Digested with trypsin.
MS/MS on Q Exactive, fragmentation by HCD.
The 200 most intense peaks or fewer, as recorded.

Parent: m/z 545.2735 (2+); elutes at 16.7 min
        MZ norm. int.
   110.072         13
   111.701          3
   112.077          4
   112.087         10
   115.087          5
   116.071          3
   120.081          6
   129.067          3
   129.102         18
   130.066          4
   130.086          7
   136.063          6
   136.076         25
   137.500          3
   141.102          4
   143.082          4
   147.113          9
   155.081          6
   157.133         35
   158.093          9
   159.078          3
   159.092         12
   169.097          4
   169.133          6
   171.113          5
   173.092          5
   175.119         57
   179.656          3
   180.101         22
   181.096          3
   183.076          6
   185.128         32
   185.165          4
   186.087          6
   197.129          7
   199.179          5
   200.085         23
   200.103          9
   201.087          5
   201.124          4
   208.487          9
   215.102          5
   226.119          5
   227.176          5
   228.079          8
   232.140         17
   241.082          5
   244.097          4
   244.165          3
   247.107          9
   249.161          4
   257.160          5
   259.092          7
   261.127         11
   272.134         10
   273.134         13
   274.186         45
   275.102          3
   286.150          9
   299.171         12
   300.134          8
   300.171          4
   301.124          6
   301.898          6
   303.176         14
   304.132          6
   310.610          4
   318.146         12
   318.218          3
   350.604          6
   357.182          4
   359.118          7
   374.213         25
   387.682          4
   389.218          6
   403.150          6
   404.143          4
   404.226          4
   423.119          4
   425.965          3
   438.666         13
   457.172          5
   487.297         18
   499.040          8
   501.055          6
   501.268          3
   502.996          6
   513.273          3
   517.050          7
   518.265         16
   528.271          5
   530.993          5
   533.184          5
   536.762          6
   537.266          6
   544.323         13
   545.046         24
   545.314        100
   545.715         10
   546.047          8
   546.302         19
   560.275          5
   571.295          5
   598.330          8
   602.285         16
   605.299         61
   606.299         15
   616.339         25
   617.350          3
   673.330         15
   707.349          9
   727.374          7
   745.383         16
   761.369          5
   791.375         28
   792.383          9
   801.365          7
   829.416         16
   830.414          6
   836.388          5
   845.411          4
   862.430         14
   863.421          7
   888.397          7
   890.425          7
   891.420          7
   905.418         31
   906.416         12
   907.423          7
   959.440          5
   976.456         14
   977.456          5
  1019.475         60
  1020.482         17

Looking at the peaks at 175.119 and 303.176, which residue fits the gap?
Between the peaks lies a gap of 128.057, matching glutamine (Q), for which the residue mass is 128.059.

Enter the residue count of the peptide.
9 residues long.

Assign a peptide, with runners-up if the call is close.
LANWSNTQR
How sure: confident, 99%

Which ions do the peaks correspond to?
112.087	immonium R-NH3
157.133	a2
158.093	y1-NH3
159.092	immonium W
175.119	y1
185.128	b2
286.150	y2-NH3
299.171	b3
300.171	b3 isotope
303.176	y2
387.682	y6-NH3++
404.226	y3
518.265	y4
536.762	parent-NH3++
537.266	parent-NH3++ isotope
605.299	y5
606.299	y5 isotope
791.375	y6
792.383	y6 isotope
888.397	y7-NH3
905.418	y7
906.416	y7 isotope
907.423	y7 2nd isotope
959.440	y8-NH3
976.456	y8
977.456	y8 isotope

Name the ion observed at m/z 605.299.
The annotation at m/z 605.299 is y5, which stands for the last 5 residues (SNTQR), charge 1+.

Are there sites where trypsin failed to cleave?
No missed cleavages.

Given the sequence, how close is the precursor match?
The calculated m/z is 545.2754, so the error is -3.5 ppm.